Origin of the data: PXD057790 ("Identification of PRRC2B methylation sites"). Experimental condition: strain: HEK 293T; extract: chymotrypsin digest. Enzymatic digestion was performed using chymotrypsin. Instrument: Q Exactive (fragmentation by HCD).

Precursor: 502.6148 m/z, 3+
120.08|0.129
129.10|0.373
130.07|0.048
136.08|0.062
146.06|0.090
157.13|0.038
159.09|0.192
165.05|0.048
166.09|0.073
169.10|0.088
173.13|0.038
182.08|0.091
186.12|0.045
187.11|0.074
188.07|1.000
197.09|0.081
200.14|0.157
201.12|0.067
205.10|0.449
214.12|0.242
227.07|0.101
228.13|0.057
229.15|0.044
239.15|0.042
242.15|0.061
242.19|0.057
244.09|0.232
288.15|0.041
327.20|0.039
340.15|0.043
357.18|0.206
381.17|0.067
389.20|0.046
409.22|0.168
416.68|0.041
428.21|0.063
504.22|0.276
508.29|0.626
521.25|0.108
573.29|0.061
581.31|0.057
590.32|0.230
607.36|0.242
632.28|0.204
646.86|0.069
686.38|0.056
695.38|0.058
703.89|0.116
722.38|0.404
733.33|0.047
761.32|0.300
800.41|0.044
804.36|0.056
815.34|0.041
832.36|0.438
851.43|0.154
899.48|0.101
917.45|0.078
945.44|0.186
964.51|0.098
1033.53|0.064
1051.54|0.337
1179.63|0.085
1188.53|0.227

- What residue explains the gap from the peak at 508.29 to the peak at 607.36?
  Observed 99.07, residue mass 99.07, matched to valine (V).

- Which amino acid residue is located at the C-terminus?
  Tyrosine (Y)

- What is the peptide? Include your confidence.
  VNIKSLEDVVRAY - firm, 99%

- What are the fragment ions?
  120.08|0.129 none
129.10|0.373 none
130.07|0.048 none
136.08|0.062 immonium Y
146.06|0.090 none
157.13|0.038 none
159.09|0.192 none
165.05|0.048 none
166.09|0.073 none
169.10|0.088 none
173.13|0.038 none
182.08|0.091 y1
186.12|0.045 a2
187.11|0.074 none
188.07|1.000 none
197.09|0.081 b2-NH3
200.14|0.157 none
201.12|0.067 none
205.10|0.449 none
214.12|0.242 b2
227.07|0.101 none
228.13|0.057 none
229.15|0.044 none
239.15|0.042 none
242.15|0.061 none
242.19|0.057 none
244.09|0.232 none
288.15|0.041 none
327.20|0.039 b3
340.15|0.043 none
357.18|0.206 none
381.17|0.067 none
389.20|0.046 none
409.22|0.168 y3
416.68|0.041 none
428.21|0.063 none
504.22|0.276 none
508.29|0.626 y4
521.25|0.108 none
573.29|0.061 none
581.31|0.057 y10-H2O++
590.32|0.230 y10++
607.36|0.242 y5
632.28|0.204 none
646.86|0.069 y11++
686.38|0.056 none
695.38|0.058 y12-NH3++
703.89|0.116 y12++
722.38|0.404 y6
733.33|0.047 none
761.32|0.300 none
800.41|0.044 none
804.36|0.056 none
815.34|0.041 none
832.36|0.438 none
851.43|0.154 y7
899.48|0.101 b8
917.45|0.078 none
945.44|0.186 none
964.51|0.098 y8
1033.53|0.064 y9-H2O
1051.54|0.337 y9
1179.63|0.085 y10
1188.53|0.227 none

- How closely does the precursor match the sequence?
  The calculated m/z equals 502.6156; accordingly, the error equals -1.6 ppm.